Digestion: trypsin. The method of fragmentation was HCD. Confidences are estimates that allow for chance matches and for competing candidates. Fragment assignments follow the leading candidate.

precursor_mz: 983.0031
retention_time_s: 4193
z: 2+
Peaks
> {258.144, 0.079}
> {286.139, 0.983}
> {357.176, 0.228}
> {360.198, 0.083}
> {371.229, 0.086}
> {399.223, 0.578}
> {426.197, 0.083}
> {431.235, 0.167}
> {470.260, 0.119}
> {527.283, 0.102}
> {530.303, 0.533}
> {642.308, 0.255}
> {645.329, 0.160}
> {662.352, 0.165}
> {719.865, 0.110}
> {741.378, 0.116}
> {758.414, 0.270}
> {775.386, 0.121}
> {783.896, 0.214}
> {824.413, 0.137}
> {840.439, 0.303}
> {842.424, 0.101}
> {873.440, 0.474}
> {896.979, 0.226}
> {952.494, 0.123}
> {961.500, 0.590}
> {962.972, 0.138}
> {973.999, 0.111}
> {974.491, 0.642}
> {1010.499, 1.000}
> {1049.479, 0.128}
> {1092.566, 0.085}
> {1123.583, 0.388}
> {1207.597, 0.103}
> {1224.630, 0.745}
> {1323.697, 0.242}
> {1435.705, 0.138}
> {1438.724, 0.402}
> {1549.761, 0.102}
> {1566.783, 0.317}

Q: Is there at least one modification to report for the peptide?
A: Yes. Mods: carbamylation on the N-terminus.

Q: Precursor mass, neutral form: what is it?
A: It is 1963.992 Da, since (m/z − 1.00728) × 2 gives that value.

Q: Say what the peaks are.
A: 258.144 a2; 286.139 b2; 357.176 int IQD; 360.198 y3; 371.229 a3; 399.223 b3; 431.235 y4; 470.260 int IIQD; 527.283 b4; 530.303 y5; 642.308 b5; 645.329 y6; 662.352 y12^2; 719.865 y13^2; 741.378 b6; 758.414 y7; 775.386 y14-NH3^2; 783.896 y14^2; 824.413 b7-H2O; 840.439 y15^2; 842.424 b7; 873.440 y8; 896.979 y16^2; 973.999 p-H2O^2; 974.491 p-NH3^2; 1010.499 y9; 1092.566 b9; 1123.583 y10; 1207.597 b10; 1224.630 y11; 1323.697 y12; 1435.705 b12; 1438.724 y13; 1549.761 y14-NH3; 1566.783 y14

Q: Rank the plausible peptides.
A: [Carbamyl]-EIIQDVTLHDLDVANAR (99%)

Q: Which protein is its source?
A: RuvB-like 1 (RUVBL1, Q9Y265), residues 233 to 249.